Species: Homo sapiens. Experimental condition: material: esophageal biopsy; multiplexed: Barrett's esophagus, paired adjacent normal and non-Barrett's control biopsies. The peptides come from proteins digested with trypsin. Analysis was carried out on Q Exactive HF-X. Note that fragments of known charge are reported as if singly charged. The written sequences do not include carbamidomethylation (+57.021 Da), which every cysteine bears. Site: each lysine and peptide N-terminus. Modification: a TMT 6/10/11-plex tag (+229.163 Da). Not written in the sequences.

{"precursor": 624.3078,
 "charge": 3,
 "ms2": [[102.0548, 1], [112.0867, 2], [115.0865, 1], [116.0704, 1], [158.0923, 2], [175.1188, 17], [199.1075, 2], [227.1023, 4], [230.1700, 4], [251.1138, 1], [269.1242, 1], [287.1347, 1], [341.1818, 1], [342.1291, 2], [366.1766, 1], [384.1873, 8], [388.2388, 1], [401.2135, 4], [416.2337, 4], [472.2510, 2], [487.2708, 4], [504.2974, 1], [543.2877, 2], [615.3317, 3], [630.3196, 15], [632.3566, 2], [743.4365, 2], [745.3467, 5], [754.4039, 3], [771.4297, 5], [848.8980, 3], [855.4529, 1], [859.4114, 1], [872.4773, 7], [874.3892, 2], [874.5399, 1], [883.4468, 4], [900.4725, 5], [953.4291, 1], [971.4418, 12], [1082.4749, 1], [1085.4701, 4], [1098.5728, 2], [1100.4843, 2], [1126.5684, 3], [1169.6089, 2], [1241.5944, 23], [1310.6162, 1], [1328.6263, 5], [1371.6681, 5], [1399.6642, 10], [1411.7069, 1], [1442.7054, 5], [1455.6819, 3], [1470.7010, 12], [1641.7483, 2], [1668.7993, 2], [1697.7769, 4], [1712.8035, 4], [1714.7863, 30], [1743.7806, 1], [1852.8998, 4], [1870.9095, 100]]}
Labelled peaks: 175.1188 (y1); 401.2135 (y3); 472.2510 (y4); 543.2877 (y5); 630.3196 (y6); 745.3467 (y7); 874.3892 (y8); 971.4418 (y9); 1100.4843 (y10); 1455.6819 (y13); 416.2337 (b2); 487.2708 (b3); 615.3317 (b4); 771.4297 (b5); 900.4725 (b6); 1126.5684 (b8); 1241.5944 (b9); 1328.6263 (b10); 1399.6642 (b11); 1470.7010 (b12); 848.8980 (b14^2); 158.0923 (y1-NH3); 287.1347 (y2-NH3); 384.1873 (y3-NH3); 953.4291 (y9-H2O); 1082.4749 (y10-H2O); 754.4039 (b5-NH3); 883.4468 (b6-NH3); 1310.6162 (b10-H2O); 388.2388 (a2); 743.4365 (a5); 872.4773 (a6); 1098.5728 (a8); 1371.6681 (a11); 1442.7054 (a12); 1870.9095 (parent); 199.1075 (int. EP-CO); 227.1023 (int. EP); 342.1291 (int. PED); 102.0548 (imm(E)); 112.0867 (imm(R-NH3)); 230.1700 (cleaved tag)
Putative IDs:
  GEAQREPEDSAAPER, secure
Modified residues: only the fixed ones; Elemental formula: C73[13C]4H124N23[15N]O30; Mass error: -0.2 ppm; Cleavages seen: 12 of 14; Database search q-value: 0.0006; Source protein: Chloride intracellular channel protein 6 (CLIC6, Q96NY7); Residues the ladder does not order: G1-E2, P13-E14